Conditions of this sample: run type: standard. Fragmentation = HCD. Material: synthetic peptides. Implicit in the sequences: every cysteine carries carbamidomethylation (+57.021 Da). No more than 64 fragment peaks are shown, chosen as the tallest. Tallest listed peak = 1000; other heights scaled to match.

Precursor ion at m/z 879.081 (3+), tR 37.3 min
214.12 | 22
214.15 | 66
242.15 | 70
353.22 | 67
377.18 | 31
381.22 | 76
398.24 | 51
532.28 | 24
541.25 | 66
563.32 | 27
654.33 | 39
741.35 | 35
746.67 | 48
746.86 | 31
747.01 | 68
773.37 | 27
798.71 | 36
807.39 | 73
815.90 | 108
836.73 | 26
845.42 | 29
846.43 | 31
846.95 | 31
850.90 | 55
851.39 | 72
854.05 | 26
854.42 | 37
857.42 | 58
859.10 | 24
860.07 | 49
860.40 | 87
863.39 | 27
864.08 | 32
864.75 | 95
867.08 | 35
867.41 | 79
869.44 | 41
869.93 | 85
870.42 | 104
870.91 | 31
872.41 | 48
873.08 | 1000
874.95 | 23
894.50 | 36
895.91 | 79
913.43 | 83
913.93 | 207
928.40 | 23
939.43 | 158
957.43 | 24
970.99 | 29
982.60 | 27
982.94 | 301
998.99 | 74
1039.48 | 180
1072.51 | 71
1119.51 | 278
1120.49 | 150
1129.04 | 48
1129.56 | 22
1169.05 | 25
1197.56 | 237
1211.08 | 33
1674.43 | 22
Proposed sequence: QIGVCLSSCPSGYYGTRYPDINK
Est. probability: 0.90
PTMs: only the fixed ones; Bond coverage: 8 of 22; Neutral mass: 2634.221 Da; Order taken from the database: Q1-I2, G3-V4, P10-Y14, G15-K23
Labelled peaks: 873.08 -> prec-H2O^3 | 982.94 -> y17^2 | 1119.51 -> y19^2 | 1197.56 -> y21^2 | 1039.48 -> y18^2 | 939.43 -> y16^2 | 815.90 -> y14^2 | 895.91 -> y15^2 | 381.22 -> b4-NH3 | 242.15 -> b2 | 541.25 -> b5-NH3 | 214.15 -> a2 | 398.24 -> b4 | 654.33 -> b6-NH3 | 741.35 -> b7-NH3 | 845.42 -> b8 | 532.28 -> y9^2